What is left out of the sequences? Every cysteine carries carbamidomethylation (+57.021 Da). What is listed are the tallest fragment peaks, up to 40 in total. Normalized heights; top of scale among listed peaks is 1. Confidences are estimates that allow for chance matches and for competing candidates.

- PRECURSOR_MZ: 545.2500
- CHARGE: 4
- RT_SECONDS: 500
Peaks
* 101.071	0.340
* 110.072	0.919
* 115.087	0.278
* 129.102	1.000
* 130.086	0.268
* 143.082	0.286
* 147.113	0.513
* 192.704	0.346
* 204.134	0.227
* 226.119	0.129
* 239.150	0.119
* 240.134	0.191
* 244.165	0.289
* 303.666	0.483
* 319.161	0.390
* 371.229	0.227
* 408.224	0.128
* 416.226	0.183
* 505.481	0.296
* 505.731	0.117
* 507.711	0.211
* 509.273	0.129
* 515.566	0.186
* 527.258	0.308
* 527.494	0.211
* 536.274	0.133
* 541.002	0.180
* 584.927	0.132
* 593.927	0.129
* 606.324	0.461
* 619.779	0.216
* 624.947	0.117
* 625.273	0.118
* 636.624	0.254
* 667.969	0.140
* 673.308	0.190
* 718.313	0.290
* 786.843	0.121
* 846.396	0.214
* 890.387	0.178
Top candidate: AAQKTDTSHHDQDHPTFNK, 0.90
Modified residues: none
Molecular formula: C91H136N30O33
Theoretical neutral mass: 2176.9886 Da
Precursor error: -8.1 ppm
Cleavages seen: 10 of 18
From protein: Alpha-1-antitrypsin (SERPINA1, P01009)
Observed mass: 2176.971 Da
Order not fixed by the main ion series: T5-H9, H10-D13, F17-N18
Identified fragments: 147.113 (y1 +K), 408.224 (y3 +FN), 509.273 (y4 +T), 606.324 (y5 +P), 303.666 (y5²⁺), 619.779 (y10²⁺), 890.387 (y15²⁺), 593.927 (y15³⁺), 636.624 (y16³⁺ +K), 527.494 (y18⁴⁺ +AQ), 143.082 (b2 +AA), 718.313 (b13²⁺), 786.843 (b14²⁺ +H), 129.102 (y1-H2O), 130.086 (y1-NH3), 115.087 (a2), 541.002 (precursor-NH3⁴⁺), 101.071 (Q immonium), 110.072 (H immonium)

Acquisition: Taxonomy: Homo sapiens. Conditions of this sample: material: blood plasma; clinical group: obesity; extract: undepleted plasma digest. The spectra were recorded with HCD fragmentation.